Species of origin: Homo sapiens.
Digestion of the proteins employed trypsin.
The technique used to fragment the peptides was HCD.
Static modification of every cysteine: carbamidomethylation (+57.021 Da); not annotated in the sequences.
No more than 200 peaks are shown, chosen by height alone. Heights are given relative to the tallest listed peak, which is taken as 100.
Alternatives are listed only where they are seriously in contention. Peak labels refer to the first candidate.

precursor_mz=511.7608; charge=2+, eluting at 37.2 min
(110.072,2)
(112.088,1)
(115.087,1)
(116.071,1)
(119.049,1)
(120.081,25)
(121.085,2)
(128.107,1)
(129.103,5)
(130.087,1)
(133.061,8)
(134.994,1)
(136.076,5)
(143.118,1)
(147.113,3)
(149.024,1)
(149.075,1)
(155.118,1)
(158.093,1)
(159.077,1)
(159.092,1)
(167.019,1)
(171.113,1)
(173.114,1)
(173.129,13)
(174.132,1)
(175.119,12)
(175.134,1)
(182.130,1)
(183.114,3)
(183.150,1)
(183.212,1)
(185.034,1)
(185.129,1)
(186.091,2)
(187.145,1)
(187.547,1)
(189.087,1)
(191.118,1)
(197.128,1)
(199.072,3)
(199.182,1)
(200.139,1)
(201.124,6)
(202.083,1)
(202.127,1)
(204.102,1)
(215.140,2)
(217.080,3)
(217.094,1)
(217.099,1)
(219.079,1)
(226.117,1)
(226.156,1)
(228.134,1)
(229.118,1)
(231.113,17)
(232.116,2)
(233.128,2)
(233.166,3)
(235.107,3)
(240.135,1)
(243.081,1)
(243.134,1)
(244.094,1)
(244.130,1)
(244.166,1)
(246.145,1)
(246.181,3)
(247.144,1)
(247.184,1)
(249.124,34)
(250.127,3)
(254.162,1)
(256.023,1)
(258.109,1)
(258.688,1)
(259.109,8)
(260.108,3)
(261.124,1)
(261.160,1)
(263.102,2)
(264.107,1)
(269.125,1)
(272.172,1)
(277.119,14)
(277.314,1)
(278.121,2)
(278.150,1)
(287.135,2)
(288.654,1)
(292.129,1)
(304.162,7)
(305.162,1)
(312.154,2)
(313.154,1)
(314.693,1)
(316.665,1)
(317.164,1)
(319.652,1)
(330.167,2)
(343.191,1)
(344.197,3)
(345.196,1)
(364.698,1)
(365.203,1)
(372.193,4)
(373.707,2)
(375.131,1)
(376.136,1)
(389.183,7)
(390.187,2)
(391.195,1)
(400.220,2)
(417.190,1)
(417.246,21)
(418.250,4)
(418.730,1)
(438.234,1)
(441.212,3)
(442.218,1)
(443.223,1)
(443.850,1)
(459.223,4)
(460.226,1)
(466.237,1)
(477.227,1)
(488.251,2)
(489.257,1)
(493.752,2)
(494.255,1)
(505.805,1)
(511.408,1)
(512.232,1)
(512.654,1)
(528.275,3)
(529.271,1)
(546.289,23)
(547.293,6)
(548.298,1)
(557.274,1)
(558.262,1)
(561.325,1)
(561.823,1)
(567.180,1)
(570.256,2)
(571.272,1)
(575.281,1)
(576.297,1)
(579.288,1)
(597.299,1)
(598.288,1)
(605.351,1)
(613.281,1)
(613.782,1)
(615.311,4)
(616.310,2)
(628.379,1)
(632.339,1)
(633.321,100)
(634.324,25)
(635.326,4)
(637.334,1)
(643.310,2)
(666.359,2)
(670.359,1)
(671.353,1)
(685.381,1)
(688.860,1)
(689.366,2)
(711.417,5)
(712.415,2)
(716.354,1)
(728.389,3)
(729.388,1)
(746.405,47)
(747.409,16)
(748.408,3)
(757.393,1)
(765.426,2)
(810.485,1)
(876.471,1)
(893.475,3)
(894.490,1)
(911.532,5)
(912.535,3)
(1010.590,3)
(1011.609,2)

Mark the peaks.
| m/z | ion |
|---|---|
| 175.119 | y1 +R |
| 304.162 | y2 +Q[+0.9840] |
| 417.246 | y3 +L |
| 546.289 | y4 +E |
| 633.321 | y5 +S |
| 317.164 | y5(2+) |
| 746.405 | y6 +L |
| 373.707 | y6(2+) |
| 893.475 | y7 +F |
| 277.119 | b2 +EF |
| 158.093 | y1-NH3 |
| 287.135 | y2-NH3 |
| 400.220 | y3-NH3 |
| 528.275 | y4-H2O |
| 615.311 | y5-H2O |
| 728.389 | y6-H2O |
| 364.698 | y6-H2O(2+) |
| 438.234 | y7-H2O(2+) |
| 259.109 | b2-H2O |
| 372.193 | b3-H2O |
| 459.223 | b4-H2O |
| 249.124 | a2 |
| 173.129 | internal-LS-CO |
| 183.114 | internal-LS-H2O |
| 201.124 | internal-LS |
| 215.140 | internal-EL-CO |
| 233.166 | internal-FL-CO |
| 243.134 | internal-EL |
| 261.160 | internal-FL |
| 312.154 | internal-LSE-H2O |
| 330.167 | internal-LSE |
| 112.088 | Imm-R-NH3 |
| 120.081 | Imm-F |
| 121.085 | Imm-F iso1 |
| 174.132 | internal-LS-CO iso1 |
| 202.127 | internal-LS iso1 |
| 250.127 | a2 iso1 |
| 278.121 | b2 iso1 |
| 305.162 | y2 iso1 |
| 313.154 | internal-LSE-H2O iso1 |
| 365.203 | y6-H2O(2+) iso1 |
| 418.250 | y3 iso1 |
| 460.226 | b4-H2O iso1 |
| 547.293 | y4 iso1 |
| 548.298 | y4 iso2 |
| 616.310 | y5-H2O iso1 |
| 634.324 | y5 iso1 |
| 635.326 | y5 iso2 |
| 729.388 | y6-H2O iso1 |
| 747.409 | y6 iso1 |
| 748.408 | y6 iso2 |

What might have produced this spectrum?
* EFLSELQ[+0.9840]R | 99%